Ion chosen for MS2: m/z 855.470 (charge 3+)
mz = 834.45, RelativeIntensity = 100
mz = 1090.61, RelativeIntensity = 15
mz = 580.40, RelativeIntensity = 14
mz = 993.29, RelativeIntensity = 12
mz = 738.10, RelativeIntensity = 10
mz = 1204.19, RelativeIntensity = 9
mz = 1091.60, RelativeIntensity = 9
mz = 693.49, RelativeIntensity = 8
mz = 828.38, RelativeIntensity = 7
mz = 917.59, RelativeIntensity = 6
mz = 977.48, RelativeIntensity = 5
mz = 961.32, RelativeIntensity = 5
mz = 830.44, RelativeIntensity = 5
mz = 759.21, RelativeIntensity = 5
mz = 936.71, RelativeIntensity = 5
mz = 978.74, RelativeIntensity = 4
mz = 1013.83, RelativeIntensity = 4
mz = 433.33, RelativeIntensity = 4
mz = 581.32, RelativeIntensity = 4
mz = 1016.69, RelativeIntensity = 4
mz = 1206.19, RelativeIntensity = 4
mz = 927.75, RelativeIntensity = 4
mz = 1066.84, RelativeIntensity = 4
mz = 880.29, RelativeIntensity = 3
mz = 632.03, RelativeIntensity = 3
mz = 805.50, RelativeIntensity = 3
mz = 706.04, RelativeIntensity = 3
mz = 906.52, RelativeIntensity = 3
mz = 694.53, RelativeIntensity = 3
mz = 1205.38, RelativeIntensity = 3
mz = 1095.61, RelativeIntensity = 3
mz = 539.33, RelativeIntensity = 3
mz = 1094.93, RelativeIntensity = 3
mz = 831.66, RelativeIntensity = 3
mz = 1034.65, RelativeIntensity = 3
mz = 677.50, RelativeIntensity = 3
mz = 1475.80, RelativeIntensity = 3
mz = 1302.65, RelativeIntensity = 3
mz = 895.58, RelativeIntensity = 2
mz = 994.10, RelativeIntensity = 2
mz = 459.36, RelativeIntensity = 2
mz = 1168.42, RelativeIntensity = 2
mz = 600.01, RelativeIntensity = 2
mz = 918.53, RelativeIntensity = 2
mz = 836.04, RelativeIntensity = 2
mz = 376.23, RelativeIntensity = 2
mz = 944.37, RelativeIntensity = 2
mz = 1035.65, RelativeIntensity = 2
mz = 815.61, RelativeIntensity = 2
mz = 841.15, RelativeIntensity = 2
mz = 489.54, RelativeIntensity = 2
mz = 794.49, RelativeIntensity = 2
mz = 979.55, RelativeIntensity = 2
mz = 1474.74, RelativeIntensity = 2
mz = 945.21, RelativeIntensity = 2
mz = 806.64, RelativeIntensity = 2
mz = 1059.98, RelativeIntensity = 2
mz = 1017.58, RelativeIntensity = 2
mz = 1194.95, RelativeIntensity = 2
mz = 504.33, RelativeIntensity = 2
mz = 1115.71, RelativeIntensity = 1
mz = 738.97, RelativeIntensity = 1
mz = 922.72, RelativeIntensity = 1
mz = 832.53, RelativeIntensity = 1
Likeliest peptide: (+229.16)-ISGW(+3.99)TQALPDM(+15.99)VVSHLFGK(+229.16) 85%
Modified residues: a TMT 6/10/11-plex tag on the N-terminus, oxidation to kynurenine on W4, oxidation on M11 and a TMT 6/10/11-plex tag on K19
Elemental formula: C111[13C]8H188N26[15N]2O32S
Share of listed intensity explained: 37%
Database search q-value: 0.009
Peak annotations: 376.23 [y1+ +K(+229.16)], 433.33 [y2+ +G], 580.40 [y3+ +F], 693.49 [y4+ +L], 830.44 [y5+ +H], 917.59 [y6+ +S], 1016.69 [y7+ +V], 1115.71 [y8+ +V], 632.03 [y9++ +M(+15.99)], 1474.74 [y11+ +PD], 738.10 [y11++], 677.50 [b4+], 906.52 [b6+ +TQ], 977.48 [b7+ +A], 1090.61 [b8+ +L], 1302.65 [b10+ +PD], 936.71 [b15++], 993.29 [b16++ +L], 581.32 [y3+ M+1], 694.53 [y4+ M+1], 918.53 [y6+ M+1], 1017.58 [y7+ M+1], 1091.60 [b8+ M+1]

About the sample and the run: Sample from Homo sapiens. The sample: fraction: 17. Enzyme: trypsin. Fragmentation: CID; instrument: Orbitrap Fusion Lumos. Fragments were measured at unit resolution, so match them within 0.5 m/z.